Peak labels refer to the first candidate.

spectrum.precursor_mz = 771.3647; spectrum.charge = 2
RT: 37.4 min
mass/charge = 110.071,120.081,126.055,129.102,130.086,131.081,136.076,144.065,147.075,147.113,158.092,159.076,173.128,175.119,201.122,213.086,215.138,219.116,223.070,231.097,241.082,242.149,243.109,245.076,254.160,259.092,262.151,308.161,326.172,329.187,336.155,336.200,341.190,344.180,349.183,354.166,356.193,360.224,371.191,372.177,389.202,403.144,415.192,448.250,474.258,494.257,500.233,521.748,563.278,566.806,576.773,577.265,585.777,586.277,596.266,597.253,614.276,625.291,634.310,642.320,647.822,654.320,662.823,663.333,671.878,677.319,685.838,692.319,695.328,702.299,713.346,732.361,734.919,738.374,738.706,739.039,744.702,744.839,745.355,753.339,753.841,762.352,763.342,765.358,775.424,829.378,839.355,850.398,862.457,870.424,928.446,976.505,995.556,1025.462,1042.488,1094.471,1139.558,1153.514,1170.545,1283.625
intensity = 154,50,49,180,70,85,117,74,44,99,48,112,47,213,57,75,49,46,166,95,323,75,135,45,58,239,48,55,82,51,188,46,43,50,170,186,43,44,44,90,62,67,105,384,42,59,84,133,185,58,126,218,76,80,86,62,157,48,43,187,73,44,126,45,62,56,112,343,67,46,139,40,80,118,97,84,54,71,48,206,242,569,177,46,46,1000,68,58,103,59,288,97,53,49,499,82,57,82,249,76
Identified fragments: 110.071 immonium H; 144.065 a(1); 158.092 y(1)-17; 173.128 internal-SL-28; 175.119 y(1); 201.122 internal-SL; 231.097 a(2); 241.082 b(2)-18; 242.149 internal-LQ; 243.109 internal-QN; 245.076 internal-ED; 259.092 b(2); 262.151 y(2); 344.180 a(3); 349.183 y(3); 354.166 b(3)-18; 356.193 internal-LQN; 372.177 b(3); 415.192 y(7)(2+); 448.250 y(4); 500.233 b(4); 521.748 y(9)(2+); 563.278 y(5); 576.773 y(10)-18(2+); 577.265 y(10)-17(2+); 585.777 y(10)(2+); 586.277 a(5); 596.266 b(5)-18; 597.253 b(5)-17; 614.276 b(5); 642.320 y(11)(2+); 677.319 y(12)-17(2+); 685.838 y(12)(2+); 692.319 y(6); 695.328 b(6)-18; 713.346 b(6); 762.352 parent-18(2+); 829.378 y(7); 850.398 b(7); 928.446 y(8); 1025.462 y(9)-17; 1042.488 y(9); 1094.471 b(9); 1153.514 y(10)-17; 1170.545 y(10); 1283.625 y(11)
First choice: [Acetyl]-ESLQNVHEDVSSR (probable)
PTMs: acetylation on the N-terminus
Chemical formula: C62H100N20O26
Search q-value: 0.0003
Species: Mus musculus
Neutral mass: 1540.715 Da
Residues the ladder does not order: none

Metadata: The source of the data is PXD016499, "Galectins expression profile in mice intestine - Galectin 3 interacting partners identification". The sample material stems from Mus musculus. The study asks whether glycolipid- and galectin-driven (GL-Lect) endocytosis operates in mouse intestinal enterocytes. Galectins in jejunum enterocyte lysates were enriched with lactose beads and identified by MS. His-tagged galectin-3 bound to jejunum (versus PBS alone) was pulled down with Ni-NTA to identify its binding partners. The sample: strain: C57BL/6; material: jejunum enterocytes. Proteolysis was carried out with trypsin. Fragmented by HCD.